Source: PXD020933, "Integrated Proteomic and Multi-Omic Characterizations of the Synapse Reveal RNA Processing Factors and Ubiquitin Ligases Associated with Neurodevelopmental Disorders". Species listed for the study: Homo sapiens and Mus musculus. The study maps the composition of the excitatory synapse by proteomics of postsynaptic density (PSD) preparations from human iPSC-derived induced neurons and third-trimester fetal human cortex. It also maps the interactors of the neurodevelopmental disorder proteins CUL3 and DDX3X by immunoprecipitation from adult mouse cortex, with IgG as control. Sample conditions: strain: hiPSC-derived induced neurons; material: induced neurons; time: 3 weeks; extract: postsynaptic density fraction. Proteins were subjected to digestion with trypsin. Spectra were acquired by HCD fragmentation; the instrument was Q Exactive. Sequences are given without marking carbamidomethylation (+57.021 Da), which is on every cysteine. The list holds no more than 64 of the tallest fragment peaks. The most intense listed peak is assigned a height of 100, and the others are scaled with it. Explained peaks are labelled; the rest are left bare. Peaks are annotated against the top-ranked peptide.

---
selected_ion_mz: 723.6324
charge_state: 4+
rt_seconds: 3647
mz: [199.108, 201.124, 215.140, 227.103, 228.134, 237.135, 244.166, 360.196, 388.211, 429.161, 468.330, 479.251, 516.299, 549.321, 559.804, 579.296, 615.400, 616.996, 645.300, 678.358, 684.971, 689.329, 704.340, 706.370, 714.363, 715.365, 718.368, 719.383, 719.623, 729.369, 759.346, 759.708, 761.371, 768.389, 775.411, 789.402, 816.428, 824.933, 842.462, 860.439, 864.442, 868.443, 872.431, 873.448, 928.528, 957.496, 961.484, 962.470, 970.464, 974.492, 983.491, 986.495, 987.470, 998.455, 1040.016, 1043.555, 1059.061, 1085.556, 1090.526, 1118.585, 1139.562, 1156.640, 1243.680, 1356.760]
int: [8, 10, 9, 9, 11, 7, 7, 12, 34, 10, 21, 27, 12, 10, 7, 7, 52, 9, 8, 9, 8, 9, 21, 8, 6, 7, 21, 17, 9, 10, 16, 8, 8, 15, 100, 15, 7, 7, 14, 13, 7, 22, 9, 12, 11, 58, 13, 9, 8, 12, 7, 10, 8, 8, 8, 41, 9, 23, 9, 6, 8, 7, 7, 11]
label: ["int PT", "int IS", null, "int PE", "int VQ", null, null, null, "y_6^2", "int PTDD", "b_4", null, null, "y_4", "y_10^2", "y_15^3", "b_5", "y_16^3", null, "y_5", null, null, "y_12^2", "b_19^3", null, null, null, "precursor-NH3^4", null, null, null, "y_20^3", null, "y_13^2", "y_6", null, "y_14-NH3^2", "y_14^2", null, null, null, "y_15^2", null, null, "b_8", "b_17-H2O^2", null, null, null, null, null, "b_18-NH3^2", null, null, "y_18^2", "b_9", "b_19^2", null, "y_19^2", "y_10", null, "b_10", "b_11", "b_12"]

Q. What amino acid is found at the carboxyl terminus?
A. That is arginine (R).

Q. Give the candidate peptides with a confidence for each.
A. RLVVFPTDDISLKCEASGKPEVQFR - confident